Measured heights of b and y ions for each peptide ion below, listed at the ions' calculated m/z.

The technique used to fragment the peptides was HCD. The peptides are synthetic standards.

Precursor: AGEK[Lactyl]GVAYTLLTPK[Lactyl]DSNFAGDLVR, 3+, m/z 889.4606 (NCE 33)
BEGIN PEAKS
m/z: 129.07 | I: 3 (b2);
m/z: 175.12 | I: 35 (y1);
m/z: 274.19 | I: 4 (y2);
m/z: 387.27 | I: 35 (y3);
m/z: 458.22 | I: 11 (b4);
m/z: 475.23 | I: 10 (b9²⁺);
m/z: 515.25 | I: 13 (b5);
m/z: 559.32 | I: 22 (y5);
m/z: 614.31 | I: 16 (b6);
m/z: 630.36 | I: 21 (y6);
m/z: 647.33 | I: 14 (y11²⁺);
m/z: 685.35 | I: 16 (b7);
m/z: 695.85 | I: 49 (y12²⁺);
m/z: 777.43 | I: 12 (y7);
m/z: 848.41 | I: 13 (b8);
m/z: 891.47 | I: 9 (y8);
m/z: 949.46 | I: 14 (b9);
m/z: 978.50 | I: 30 (y9);
m/z: 1062.55 | I: 41 (b10);
m/z: 1093.53 | I: 50 (y10);
m/z: 1269.66 | I: 9 (y22²⁺);
m/z: 1293.64 | I: 20 (y11);
m/z: 1390.70 | I: 100 (y12);
m/z: 1491.74 | I: 20 (y13)
END PEAKS

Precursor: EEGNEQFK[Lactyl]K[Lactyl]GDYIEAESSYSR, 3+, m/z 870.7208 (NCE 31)
BEGIN PEAKS
m/z: 175.12 | I: 28 (y1);
m/z: 213.11 | I: 2 (y3²⁺);
m/z: 262.15 | I: 6 (y2);
m/z: 425.21 | I: 4 (y3);
m/z: 430.16 | I: 1 (b4);
m/z: 512.25 | I: 27 (y4);
m/z: 559.20 | I: 9 (b5);
m/z: 599.28 | I: 59 (y5);
m/z: 617.78 | I: 6 (b9²⁺);
m/z: 687.26 | I: 24 (b6);
m/z: 728.32 | I: 31 (y6);
m/z: 785.34 | I: 1 (b12²⁺);
m/z: 788.86 | I: 3 (y13²⁺);
m/z: 799.36 | I: 64 (y7);
m/z: 834.33 | I: 5 (b7);
m/z: 888.92 | I: 3 (y14²⁺);
m/z: 928.40 | I: 100 (y8);
m/z: 1034.44 | I: 22 (b8);
m/z: 1041.48 | I: 22 (y9);
m/z: 1204.55 | I: 9 (y10);
m/z: 1234.56 | I: 4 (b9);
m/z: 1291.58 | I: 1 (b10);
m/z: 1376.60 | I: 17 (y12);
m/z: 1406.61 | I: 5 (b11);
m/z: 1569.67 | I: 4 (b12);
m/z: 1576.71 | I: 3 (y13)
END PEAKS

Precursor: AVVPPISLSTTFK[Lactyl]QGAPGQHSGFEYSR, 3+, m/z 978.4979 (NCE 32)
BEGIN PEAKS
m/z: 171.11 | I: 100 (b2);
m/z: 175.12 | I: 23 (y1);
m/z: 213.11 | I: 1 (y3²⁺);
m/z: 262.15 | I: 14 (y2);
m/z: 270.18 | I: 5 (b3);
m/z: 367.23 | I: 3 (b4);
m/z: 425.21 | I: 11 (y3);
m/z: 491.72 | I: 3 (y8²⁺);
m/z: 577.37 | I: 5 (b6);
m/z: 632.79 | I: 36 (y11²⁺);
m/z: 696.82 | I: 6 (y13²⁺);
m/z: 701.33 | I: 3 (y5);
m/z: 758.35 | I: 20 (y6);
m/z: 845.38 | I: 46 (y7);
m/z: 982.44 | I: 24 (y8);
m/z: 984.96 | I: 9 (y17²⁺);
m/z: 1079.00 | I: 7 (y19²⁺);
m/z: 1167.52 | I: 19 (y10);
m/z: 1179.06 | I: 12 (y21²⁺);
m/z: 1235.60 | I: 10 (y22²⁺);
m/z: 1264.57 | I: 70 (y11);
m/z: 1284.13 | I: 4 (y23²⁺);
m/z: 1332.66 | I: 51 (y24²⁺);
m/z: 1382.19 | I: 7 (y25²⁺);
m/z: 1392.63 | I: 1 (y13);
m/z: 1520.69 | I: 2 (y14)
END PEAKS

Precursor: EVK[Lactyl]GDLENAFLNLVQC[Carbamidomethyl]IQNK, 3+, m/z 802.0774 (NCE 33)
BEGIN PEAKS
m/z: 147.11 | I: 100 (y1);
m/z: 229.12 | I: 73 (b2);
m/z: 261.16 | I: 71 (y2);
m/z: 389.21 | I: 75 (y3);
m/z: 429.23 | I: 32 (b3);
m/z: 479.23 | I: 56 (b8²⁺);
m/z: 502.30 | I: 31 (y4);
m/z: 588.28 | I: 27 (b10²⁺);
m/z: 714.37 | I: 34 (b6);
m/z: 843.41 | I: 49 (b7);
m/z: 957.45 | I: 44 (b8);
m/z: 1028.49 | I: 90 (b9);
m/z: 1175.56 | I: 49 (b10)
END PEAKS

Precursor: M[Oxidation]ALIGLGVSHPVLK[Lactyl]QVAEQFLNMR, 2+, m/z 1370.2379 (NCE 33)
BEGIN PEAKS
m/z: 175.12 | I: 13 (y1);
m/z: 219.08 | I: 24 (b2);
m/z: 306.16 | I: 6 (y2);
m/z: 332.16 | I: 35 (b3);
m/z: 533.29 | I: 12 (y4);
m/z: 680.35 | I: 7 (y5);
m/z: 808.41 | I: 28 (y6);
m/z: 1008.49 | I: 20 (y8);
m/z: 1107.56 | I: 11 (y9);
m/z: 1148.12 | I: 8 (y20²⁺);
m/z: 1235.62 | I: 15 (y10);
m/z: 1435.74 | I: 18 (y11);
m/z: 1548.82 | I: 18 (y12);
m/z: 1647.89 | I: 8 (y13);
m/z: 1744.94 | I: 100 (y14);
m/z: 1882.00 | I: 8 (y15);
m/z: 1969.03 | I: 16 (y16)
END PEAKS

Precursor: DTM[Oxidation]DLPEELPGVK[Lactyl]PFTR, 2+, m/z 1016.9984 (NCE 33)
BEGIN PEAKS
m/z: 175.12 | I: 6 (y1);
m/z: 217.08 | I: 2 (b2);
m/z: 276.17 | I: 1 (y2);
m/z: 364.12 | I: 9 (b3);
m/z: 423.24 | I: 1 (y3);
m/z: 479.14 | I: 33 (b4);
m/z: 487.28 | I: 1 (y8²⁺);
m/z: 520.29 | I: 23 (y4);
m/z: 592.23 | I: 8 (b5);
m/z: 720.40 | I: 14 (y5);
m/z: 819.47 | I: 1 (y6);
m/z: 876.49 | I: 4 (y7);
m/z: 947.37 | I: 4 (b8);
m/z: 973.55 | I: 73 (y8);
m/z: 1060.45 | I: 1 (b9);
m/z: 1086.63 | I: 17 (y9);
m/z: 1215.67 | I: 5 (y10);
m/z: 1313.59 | I: 1 (b12);
m/z: 1344.72 | I: 3 (y11);
m/z: 1441.77 | I: 100 (y12);
m/z: 1554.85 | I: 2 (y13);
m/z: 1669.88 | I: 3 (y14)
END PEAKS

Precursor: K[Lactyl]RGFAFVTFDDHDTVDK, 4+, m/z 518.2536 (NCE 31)
BEGIN PEAKS
m/z: 147.11 | I: 72 (y1);
m/z: 262.14 | I: 32 (y2);
m/z: 289.15 | I: 8 (y5²⁺);
m/z: 316.68 | I: 10 (b5²⁺);
m/z: 357.67 | I: 14 (y6²⁺);
m/z: 390.21 | I: 17 (b6²⁺);
m/z: 398.18 | I: 1 (y10³⁺);
m/z: 414.25 | I: 7 (b3);
m/z: 415.19 | I: 27 (y7²⁺);
m/z: 462.26 | I: 15 (y4);
m/z: 472.70 | I: 12 (y8²⁺);
m/z: 546.24 | I: 45 (y9²⁺);
m/z: 561.31 | I: 46 (b4);
m/z: 577.28 | I: 9 (y5);
m/z: 596.76 | I: 100 (y10²⁺);
m/z: 632.35 | I: 94 (b5);
m/z: 646.29 | I: 47 (y11²⁺);
m/z: 714.34 | I: 13 (y6);
m/z: 719.83 | I: 5 (y12²⁺);
m/z: 755.35 | I: 4 (y13²⁺);
m/z: 779.42 | I: 80 (b6);
m/z: 804.88 | I: 7 (b13²⁺);
m/z: 829.37 | I: 13 (y7);
m/z: 878.49 | I: 20 (b7);
m/z: 944.40 | I: 26 (y8);
m/z: 979.54 | I: 3 (b8);
m/z: 1091.46 | I: 9 (y9);
m/z: 1192.51 | I: 2 (y10)
END PEAKS

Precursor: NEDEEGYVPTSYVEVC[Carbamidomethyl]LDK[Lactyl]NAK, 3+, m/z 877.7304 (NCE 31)
BEGIN PEAKS
m/z: 147.11 | I: 85 (y1);
m/z: 218.15 | I: 59 (y2);
m/z: 244.09 | I: 43 (b2);
m/z: 332.19 | I: 33 (y3);
m/z: 359.12 | I: 42 (b3);
m/z: 460.73 | I: 15 (y7²⁺);
m/z: 488.16 | I: 26 (b4);
m/z: 532.31 | I: 100 (y4);
m/z: 574.78 | I: 16 (y9²⁺);
m/z: 647.34 | I: 84 (y5);
m/z: 674.23 | I: 23 (b6);
m/z: 760.42 | I: 89 (y6);
m/z: 837.29 | I: 25 (b7);
m/z: 936.36 | I: 59 (b8);
m/z: 1148.56 | I: 10 (y9);
m/z: 1194.55 | I: 7 (y20²⁺);
m/z: 1221.49 | I: 3 (b11);
m/z: 1384.55 | I: 21 (b12);
m/z: 1598.77 | I: 5 (y13);
m/z: 1612.66 | I: 8 (b14);
m/z: 1695.83 | I: 3 (y14)
END PEAKS

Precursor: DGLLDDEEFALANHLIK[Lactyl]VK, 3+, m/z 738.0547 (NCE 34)
BEGIN PEAKS
m/z: 147.11 | I: 26 (y1);
m/z: 173.06 | I: 20 (b2);
m/z: 246.18 | I: 19 (y2);
m/z: 286.14 | I: 100 (b3);
m/z: 399.22 | I: 6 (b4);
m/z: 446.30 | I: 44 (y3);
m/z: 497.81 | I: 7 (y8²⁺);
m/z: 554.35 | I: 12 (y9²⁺);
m/z: 559.38 | I: 26 (y4);
m/z: 589.87 | I: 15 (y10²⁺);
m/z: 663.40 | I: 24 (y11²⁺);
m/z: 672.47 | I: 20 (y5);
m/z: 727.92 | I: 12 (y12²⁺);
m/z: 792.44 | I: 10 (y13²⁺);
m/z: 809.52 | I: 17 (y6);
m/z: 849.96 | I: 15 (y14²⁺);
m/z: 907.47 | I: 34 (y15²⁺);
m/z: 923.57 | I: 34 (y7);
m/z: 964.01 | I: 25 (y16²⁺);
m/z: 994.60 | I: 68 (y8);
m/z: 1107.69 | I: 47 (y9);
m/z: 1178.73 | I: 49 (y10);
m/z: 1325.79 | I: 27 (y11);
m/z: 1454.84 | I: 7 (y12)
END PEAKS

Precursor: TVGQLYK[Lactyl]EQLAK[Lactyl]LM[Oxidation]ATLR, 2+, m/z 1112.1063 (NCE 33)
BEGIN PEAKS
m/z: 175.12 | I: 54 (y1);
m/z: 201.12 | I: 75 (b2);
m/z: 258.14 | I: 19 (b3);
m/z: 288.20 | I: 25 (y2);
m/z: 386.20 | I: 40 (b4);
m/z: 389.25 | I: 26 (y3);
m/z: 460.29 | I: 46 (y4);
m/z: 499.29 | I: 23 (b5);
m/z: 607.32 | I: 42 (y5);
m/z: 662.35 | I: 16 (b6);
m/z: 720.41 | I: 53 (y6);
m/z: 919.51 | I: 6 (y14²⁺);
m/z: 920.52 | I: 48 (y7);
m/z: 991.56 | I: 96 (y8);
m/z: 1104.64 | I: 66 (y9);
m/z: 1232.70 | I: 75 (y10);
m/z: 1361.75 | I: 100 (y11);
m/z: 1561.86 | I: 79 (y12);
m/z: 1724.93 | I: 52 (y13);
m/z: 1838.01 | I: 13 (y14)
END PEAKS

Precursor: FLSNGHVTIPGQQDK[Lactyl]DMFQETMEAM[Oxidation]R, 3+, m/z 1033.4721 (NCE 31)
BEGIN PEAKS
m/z: 175.12 | I: 31 (y1);
m/z: 261.16 | I: 20 (b2);
m/z: 322.15 | I: 1 (y2);
m/z: 327.14 | I: 1 (y5²⁺);
m/z: 348.19 | I: 9 (b3);
m/z: 393.19 | I: 50 (y3);
m/z: 428.72 | I: 2 (b8²⁺);
m/z: 485.26 | I: 6 (b9²⁺);
m/z: 506.22 | I: 7 (y8²⁺);
m/z: 519.26 | I: 2 (b5);
m/z: 522.23 | I: 46 (y4);
m/z: 562.30 | I: 6 (b11²⁺);
m/z: 579.75 | I: 13 (y9²⁺);
m/z: 626.33 | I: 1 (b12²⁺);
m/z: 653.27 | I: 44 (y5);
m/z: 656.32 | I: 3 (b6);
m/z: 754.32 | I: 65 (y6);
m/z: 755.38 | I: 1 (b7);
m/z: 856.43 | I: 1 (b8);
m/z: 860.35 | I: 6 (y13²⁺);
m/z: 883.36 | I: 69 (y7);
m/z: 905.44 | I: 2 (b16²⁺);
m/z: 924.38 | I: 8 (y14²⁺);
m/z: 988.41 | I: 7 (y15²⁺);
m/z: 1011.42 | I: 70 (y8);
m/z: 1065.45 | I: 100 (y17²⁺);
m/z: 1121.99 | I: 11 (y18²⁺);
m/z: 1158.49 | I: 58 (y9);
m/z: 1172.52 | I: 1 (y19²⁺);
m/z: 1289.53 | I: 25 (y10);
m/z: 1319.09 | I: 1 (y22²⁺);
m/z: 1404.56 | I: 29 (y11);
m/z: 1494.73 | I: 2 (b14);
m/z: 1604.68 | I: 5 (y12);
m/z: 1719.70 | I: 13 (y13)
END PEAKS

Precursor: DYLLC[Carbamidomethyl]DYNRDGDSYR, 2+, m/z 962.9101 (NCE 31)
BEGIN PEAKS
m/z: 175.12 | I: 36 (y1);
m/z: 279.10 | I: 43 (b2);
m/z: 338.18 | I: 6 (y2);
m/z: 392.18 | I: 31 (b3);
m/z: 425.21 | I: 100 (y3);
m/z: 491.72 | I: 2 (y8²⁺);
m/z: 540.24 | I: 2 (y4);
m/z: 573.25 | I: 42 (y9²⁺);
m/z: 597.26 | I: 48 (y5);
m/z: 630.77 | I: 3 (y10²⁺);
m/z: 665.30 | I: 2 (b5);
m/z: 710.78 | I: 1 (y11²⁺);
m/z: 712.29 | I: 9 (y6);
m/z: 767.32 | I: 4 (y12²⁺);
m/z: 780.32 | I: 1 (b6);
m/z: 794.32 | I: 1 (b13²⁺);
m/z: 823.86 | I: 4 (y13²⁺);
m/z: 905.40 | I: 64 (y14²⁺);
m/z: 982.43 | I: 3 (y8);
m/z: 1145.50 | I: 3 (y9);
m/z: 1213.53 | I: 6 (b9);
m/z: 1260.52 | I: 1 (y10);
m/z: 1328.56 | I: 17 (b10);
m/z: 1420.55 | I: 2 (y11);
m/z: 1500.61 | I: 33 (b12);
m/z: 1750.70 | I: 1 (b14)
END PEAKS